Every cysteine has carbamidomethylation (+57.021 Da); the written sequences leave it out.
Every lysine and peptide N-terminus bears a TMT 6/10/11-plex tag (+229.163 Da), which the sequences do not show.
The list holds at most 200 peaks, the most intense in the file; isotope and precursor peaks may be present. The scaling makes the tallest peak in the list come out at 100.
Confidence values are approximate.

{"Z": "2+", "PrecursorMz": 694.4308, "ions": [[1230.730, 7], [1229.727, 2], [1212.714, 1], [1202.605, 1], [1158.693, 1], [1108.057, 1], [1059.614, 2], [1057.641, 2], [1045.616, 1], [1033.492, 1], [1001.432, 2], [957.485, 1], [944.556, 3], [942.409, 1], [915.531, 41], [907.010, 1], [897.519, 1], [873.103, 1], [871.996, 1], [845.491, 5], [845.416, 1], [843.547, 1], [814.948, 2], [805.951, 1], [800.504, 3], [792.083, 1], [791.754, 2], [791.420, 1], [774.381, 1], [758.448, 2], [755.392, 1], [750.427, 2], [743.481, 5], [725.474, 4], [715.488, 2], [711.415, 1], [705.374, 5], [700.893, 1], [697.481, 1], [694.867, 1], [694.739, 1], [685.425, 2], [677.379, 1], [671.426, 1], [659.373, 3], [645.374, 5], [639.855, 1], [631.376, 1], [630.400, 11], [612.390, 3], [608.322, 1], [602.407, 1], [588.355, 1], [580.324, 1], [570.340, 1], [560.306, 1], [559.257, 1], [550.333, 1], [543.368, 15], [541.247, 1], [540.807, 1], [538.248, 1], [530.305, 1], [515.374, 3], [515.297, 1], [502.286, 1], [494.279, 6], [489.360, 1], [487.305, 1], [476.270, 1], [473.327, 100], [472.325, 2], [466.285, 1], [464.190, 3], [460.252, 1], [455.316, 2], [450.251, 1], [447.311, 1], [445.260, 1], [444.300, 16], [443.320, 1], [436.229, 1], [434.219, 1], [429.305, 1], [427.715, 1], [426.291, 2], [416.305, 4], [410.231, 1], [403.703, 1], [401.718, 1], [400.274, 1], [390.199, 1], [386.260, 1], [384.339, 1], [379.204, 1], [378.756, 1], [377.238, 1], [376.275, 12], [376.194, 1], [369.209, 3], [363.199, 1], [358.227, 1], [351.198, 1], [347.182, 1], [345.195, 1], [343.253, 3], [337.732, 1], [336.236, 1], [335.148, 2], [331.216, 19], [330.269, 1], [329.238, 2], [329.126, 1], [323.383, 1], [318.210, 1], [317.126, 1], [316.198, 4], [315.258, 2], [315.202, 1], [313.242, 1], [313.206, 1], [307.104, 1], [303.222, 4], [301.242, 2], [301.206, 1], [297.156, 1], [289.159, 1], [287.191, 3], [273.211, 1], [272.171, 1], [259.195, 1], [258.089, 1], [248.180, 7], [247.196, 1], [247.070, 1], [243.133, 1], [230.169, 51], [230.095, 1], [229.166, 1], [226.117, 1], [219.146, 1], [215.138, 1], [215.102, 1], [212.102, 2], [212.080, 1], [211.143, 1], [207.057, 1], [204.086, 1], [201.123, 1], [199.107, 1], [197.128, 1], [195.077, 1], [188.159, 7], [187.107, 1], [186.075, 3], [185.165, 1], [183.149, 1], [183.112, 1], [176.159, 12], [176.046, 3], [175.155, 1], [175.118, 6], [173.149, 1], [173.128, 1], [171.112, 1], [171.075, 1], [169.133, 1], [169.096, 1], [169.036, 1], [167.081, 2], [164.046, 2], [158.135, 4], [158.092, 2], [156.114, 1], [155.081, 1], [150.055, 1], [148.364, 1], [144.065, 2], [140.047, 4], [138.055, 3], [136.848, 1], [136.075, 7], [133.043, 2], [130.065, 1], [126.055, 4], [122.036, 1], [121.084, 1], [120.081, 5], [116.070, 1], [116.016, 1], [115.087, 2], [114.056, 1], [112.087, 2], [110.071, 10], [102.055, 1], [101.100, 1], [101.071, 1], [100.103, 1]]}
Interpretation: TIVSIGDPK - confident, 99%
Modifications: only the fixed ones
Molecular formula: C57[13C]8H112N12[15N]2O18
Precursor mass error: -1.3 ppm
Explained intensity: 57%
Cleavages seen: 8 of 8
Protein match: non-specific serine/threonine protein kinase (NEMVEDRAFT_v1g216329, A7SRJ0)
Species: Nematostella vectensis
Measured neutral mass: 1386.847 Da
Order not fixed by the main ion series: none
Annotated peaks: 376.275: y1 | 473.327: y2 | 588.355: y3 | 645.374: y4 | 845.491: y6 | 944.556: y7 | 1057.641: y8 | 331.216: b1 | 444.300: b2 | 543.368: b3 | 630.400: b4 | 743.481: b5 | 800.504: b6 | 915.531: b7 | 455.316: y2-H2O | 570.340: y3-H2O | 426.291: b2-H2O | 612.390: b4-H2O | 725.474: b5-H2O | 897.519: b7-H2O | 303.222: a1 | 416.305: a2 | 515.374: a3 | 602.407: a4 | 715.488: a5 | 685.425: prec-H2O²⁺ | 169.096: internal-VS-H2O | 171.112: internal-IG | 173.128: internal-SI-CO | 183.112: internal-SI-H2O | 187.107: internal-VS | 201.123: internal-SI | 230.169: intact tag

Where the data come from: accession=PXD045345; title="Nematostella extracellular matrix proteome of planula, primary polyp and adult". organism=Nematostella vectensis. Peptides were generated by digestion with trypsin. Data acquired on Q Exactive.